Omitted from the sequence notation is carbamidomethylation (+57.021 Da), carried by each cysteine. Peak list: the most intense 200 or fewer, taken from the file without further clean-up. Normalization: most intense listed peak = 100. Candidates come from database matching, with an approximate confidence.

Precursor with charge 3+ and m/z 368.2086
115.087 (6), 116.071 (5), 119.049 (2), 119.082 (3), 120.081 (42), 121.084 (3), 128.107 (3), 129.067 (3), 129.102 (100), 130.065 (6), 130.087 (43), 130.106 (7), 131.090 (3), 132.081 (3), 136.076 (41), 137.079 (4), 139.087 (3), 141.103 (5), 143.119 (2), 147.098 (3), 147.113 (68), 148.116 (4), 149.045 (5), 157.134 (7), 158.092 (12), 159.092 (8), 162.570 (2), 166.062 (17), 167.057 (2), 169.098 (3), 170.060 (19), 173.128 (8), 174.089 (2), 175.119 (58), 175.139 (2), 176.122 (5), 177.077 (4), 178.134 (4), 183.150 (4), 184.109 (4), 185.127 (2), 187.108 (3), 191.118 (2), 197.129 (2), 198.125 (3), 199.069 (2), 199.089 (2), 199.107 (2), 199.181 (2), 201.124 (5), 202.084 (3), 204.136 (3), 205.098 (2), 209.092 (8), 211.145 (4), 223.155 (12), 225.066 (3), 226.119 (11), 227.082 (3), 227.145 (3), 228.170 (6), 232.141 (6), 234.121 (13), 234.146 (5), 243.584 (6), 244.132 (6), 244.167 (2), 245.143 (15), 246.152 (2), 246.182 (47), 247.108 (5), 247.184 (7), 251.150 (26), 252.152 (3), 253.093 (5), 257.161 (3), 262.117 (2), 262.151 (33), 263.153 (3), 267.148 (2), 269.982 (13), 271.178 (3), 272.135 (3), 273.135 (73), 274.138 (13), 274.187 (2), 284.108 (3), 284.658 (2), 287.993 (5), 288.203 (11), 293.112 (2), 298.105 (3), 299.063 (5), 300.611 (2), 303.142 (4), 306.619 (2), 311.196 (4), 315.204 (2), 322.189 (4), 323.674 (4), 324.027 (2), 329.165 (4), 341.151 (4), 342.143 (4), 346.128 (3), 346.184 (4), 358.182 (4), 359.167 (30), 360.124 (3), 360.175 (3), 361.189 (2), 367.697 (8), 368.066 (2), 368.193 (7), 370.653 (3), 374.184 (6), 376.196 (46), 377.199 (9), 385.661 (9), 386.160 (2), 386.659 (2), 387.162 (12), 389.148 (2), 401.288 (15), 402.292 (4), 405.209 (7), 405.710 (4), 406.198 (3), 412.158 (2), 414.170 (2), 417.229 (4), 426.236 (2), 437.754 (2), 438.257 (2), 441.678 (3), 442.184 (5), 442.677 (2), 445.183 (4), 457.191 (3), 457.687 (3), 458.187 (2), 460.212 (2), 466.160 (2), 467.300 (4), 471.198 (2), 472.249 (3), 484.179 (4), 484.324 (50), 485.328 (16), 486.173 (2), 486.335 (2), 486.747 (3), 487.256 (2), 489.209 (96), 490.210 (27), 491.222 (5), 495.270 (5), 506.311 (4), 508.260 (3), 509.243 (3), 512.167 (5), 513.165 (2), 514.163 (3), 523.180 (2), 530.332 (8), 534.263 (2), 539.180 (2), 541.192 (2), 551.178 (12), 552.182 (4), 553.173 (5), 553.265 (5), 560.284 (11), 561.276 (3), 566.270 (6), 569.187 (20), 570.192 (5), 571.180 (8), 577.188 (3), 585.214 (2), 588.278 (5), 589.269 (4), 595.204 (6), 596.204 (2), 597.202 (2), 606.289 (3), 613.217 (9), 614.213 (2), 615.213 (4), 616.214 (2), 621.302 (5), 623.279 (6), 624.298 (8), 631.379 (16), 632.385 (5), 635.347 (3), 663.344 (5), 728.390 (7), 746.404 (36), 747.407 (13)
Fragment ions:
175.119	y1
288.203	y2
401.288	y3
530.332	y4
631.379	y5
746.404	y6
437.754	y7 2+
495.270	y8 2+
158.092	y1-NH3
271.178	y2-NH3
728.390	y6-H2O
201.124	a2
176.122	y1 isotope
402.292	y3 isotope
438.257	y7 2+ isotope
632.385	y5 isotope
747.407	y6 isotope
Proposed peptide: IDKDTELIR (90%)
Mods: none
Calculated mass: 1101.6030 Da
Error: +0.9 ppm
Matched intensity: 12%
Precursor neutral mass: 1101.604 Da

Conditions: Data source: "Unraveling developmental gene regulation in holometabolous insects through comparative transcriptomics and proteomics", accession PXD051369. The biological source of the sample is Bombyx mori. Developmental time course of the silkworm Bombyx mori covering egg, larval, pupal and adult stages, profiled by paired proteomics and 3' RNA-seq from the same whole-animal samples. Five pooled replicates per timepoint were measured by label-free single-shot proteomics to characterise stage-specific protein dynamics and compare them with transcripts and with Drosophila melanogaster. The sample: material: whole animal; time: egg, freshly laid (white); stage: egg. Peptides were generated by digestion with trypsin. Recorded with HCD fragmentation (instrument: Orbitrap Exploris 480).